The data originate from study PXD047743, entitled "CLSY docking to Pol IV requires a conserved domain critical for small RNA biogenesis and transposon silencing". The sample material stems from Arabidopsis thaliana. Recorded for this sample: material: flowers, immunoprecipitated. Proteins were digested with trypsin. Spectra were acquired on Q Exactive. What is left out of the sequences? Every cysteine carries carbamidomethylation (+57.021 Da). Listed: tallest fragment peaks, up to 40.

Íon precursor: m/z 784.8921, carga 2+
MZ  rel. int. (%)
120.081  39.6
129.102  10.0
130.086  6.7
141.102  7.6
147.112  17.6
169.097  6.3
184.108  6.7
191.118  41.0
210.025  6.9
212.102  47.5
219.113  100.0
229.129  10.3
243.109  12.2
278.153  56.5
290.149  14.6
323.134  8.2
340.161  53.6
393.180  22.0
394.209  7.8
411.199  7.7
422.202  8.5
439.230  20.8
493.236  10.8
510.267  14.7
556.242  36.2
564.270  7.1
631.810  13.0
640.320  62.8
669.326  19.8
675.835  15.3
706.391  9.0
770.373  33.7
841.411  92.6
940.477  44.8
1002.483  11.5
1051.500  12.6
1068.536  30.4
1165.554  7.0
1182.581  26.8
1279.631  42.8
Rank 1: FAAPNQVATIYDMK
Probability correct: 99%
PTMs: none
Formula: C71H109N17O21S
Precursor error: -0.5 ppm
Bonds covered: 12 of 13
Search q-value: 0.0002
Order taken from the database: F1-A2
Peak labels:
| m/z | ion |
|---|---|
| 120.08 | imm(F) |
| 129.10 | y1-H2O |
| 130.09 | y1-NH3 |
| 141.10 | AP-CO internal |
| 147.11 | y1 |
| 169.10 | AP internal |
| 184.11 | PN-CO internal |
| 191.12 | a2 |
| 212.10 | PN internal |
| 219.11 | b2 |
| 243.11 | NQ internal |
| 278.15 | y2 |
| 290.15 | b3 |
| 340.16 | PNQ internal |
| 393.18 | y3 |
| 411.20 | APNQ internal |
| 439.23 | PNQV internal |
| 510.27 | PNQVA internal |
| 556.24 | y4 |
| 631.81 | y11-NH3^2 |
| 640.32 | y11^2 |
| 669.33 | y5 |
| 675.84 | y12^2 |
| 770.37 | y6 |
| 841.41 | y7 |
| 940.48 | y8 |
| 1068.54 | y9 |
| 1165.55 | y10-NH3 |
| 1182.58 | y10 |
| 1279.63 | y11 |